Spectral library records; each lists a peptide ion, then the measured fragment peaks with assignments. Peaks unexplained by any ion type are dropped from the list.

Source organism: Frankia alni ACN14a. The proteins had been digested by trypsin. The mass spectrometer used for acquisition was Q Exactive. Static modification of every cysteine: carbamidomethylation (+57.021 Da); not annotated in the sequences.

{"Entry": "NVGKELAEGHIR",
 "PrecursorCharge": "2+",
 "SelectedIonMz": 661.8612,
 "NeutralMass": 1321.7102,
 "masses": [110.072,112.087,157.109,158.091,175.119,186.124,197.091,214.119,271.141,288.203,297.156,315.165,382.208,414.236,425.264,462.745,482.284,510.266,511.251,526.799,528.279,546.297,555.308,604.843,611.327,641.356,652.856,653.351,682.364,795.447,906.475,924.489,1035.557,1052.589,1109.609],
 "heights": [13,2,1,1,26,100,1,28,7,8,2,5,2,1,2,1,21,4,5,9,10,2,35,8,19,2,5,16,38,42,5,60,2,11,49],
 "assignment": ["immonium H","immonium R-NH3","y(1)-H2O+","y(1)-NH3+","y(1)+","a(2)+","b(2)-NH3+","b(2)+","b(3)+","y(2)+","int(GKE-H2O)","int(GKE)","b(4)-NH3+","int(VGKE)","y(3)+","y(8)++","y(4)+","b(5)-H2O+","b(5)-NH3+","y(9)++","b(5)+","y(10)-H2O++","y(10)++","y(11)++","y(5)+","b(6)+","precursor-H2O++","precursor-NH3++","y(6)+","y(7)+","y(8)-H2O+","y(8)+","y(9)-NH3+","y(9)+","y(10)+"]}
Estimated probability: 0.99

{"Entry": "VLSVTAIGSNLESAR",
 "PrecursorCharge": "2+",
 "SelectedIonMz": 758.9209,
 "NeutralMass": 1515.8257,
 "masses": [157.134,159.113,173.093,173.128,175.121,183.113,185.130,185.165,187.108,201.123,213.160,246.156,254.151,270.145,272.159,282.181,286.176,288.155,300.192,333.188,359.193,371.266,381.251,385.245,399.259,401.239,462.230,473.750,482.293,553.334,571.345,575.316,689.361,776.391,815.400,816.390,833.411,928.486,946.495,1017.533,1100.571,1101.558,1118.581,1217.647,1271.682,1286.664,1304.683],
 "heights": [2,8,4,3,11,3,2,33,6,7,31,3,5,8,4,42,3,6,17,11,8,2,8,5,1,3,4,2,3,9,4,3,6,18,3,4,100,1,54,42,3,3,64,8,3,2,26],
 "assignment": ["int(AI-CO)","int(SV-CO)","int(TA)","int(LS-CO)","y(1)+","int(LS-H2O)","int(AI)","a(2)+","int(SV)","int(LS)","b(2)+","y(2)+","int(VTA-H2O)","int(SVT-H2O)","int(VTA)","b(3)-H2O+","int(TAI)","int(SVT)","b(3)+","y(3)+","int(SVTA)","a(4)+","b(4)-H2O+","int(VTAI)","b(4)+","int(LSVT)","y(4)+","y(9)++","b(5)-H2O+","b(6)-H2O+","b(6)+","y(5)+","y(6)+","y(7)+","y(8)-H2O+","y(8)-NH3+","y(8)+","y(9)-H2O+","y(9)+","y(10)+","y(11)-H2O+","y(11)-NH3+","y(11)+","y(12)+","b(13)+","y(13)-H2O+","y(13)+"]}
Estimated probability: 0.99

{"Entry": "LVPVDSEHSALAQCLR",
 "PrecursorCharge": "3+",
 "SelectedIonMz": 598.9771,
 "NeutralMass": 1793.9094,
 "masses": [157.133,169.134,175.119,185.129,185.165,197.128,213.159,288.203,312.154,399.188,448.234,469.167,519.265,528.269,576.292,627.312,636.309,647.330,684.822,693.824,734.348,743.358,760.416,782.879,791.886,831.451,918.482,1055.542,1184.583,1386.639],
 "heights": [7,59,37,13,100,25,28,7,18,6,12,6,7,40,27,7,14,50,21,55,10,34,42,13,83,41,62,28,6,7],
 "assignment": ["int(AL-CO)","int(VP-CO)","y(1)+","int(AL)","a(2)+","int(VP)","b(2)+","y(2)+","int(PVD)","int(PVDS)","y(3)+","int(DSEH)","y(9)-H2O++","y(9)++","y(4)+","y(11)-H2O++","y(11)++","y(5)+","y(12)-H2O++","y(12)++","y(13)-H2O++","y(13)++","y(6)+","y(14)-H2O++","y(14)++","y(7)+","y(8)+","y(9)+","y(10)+","y(12)+"]}
Estimated probability: 0.99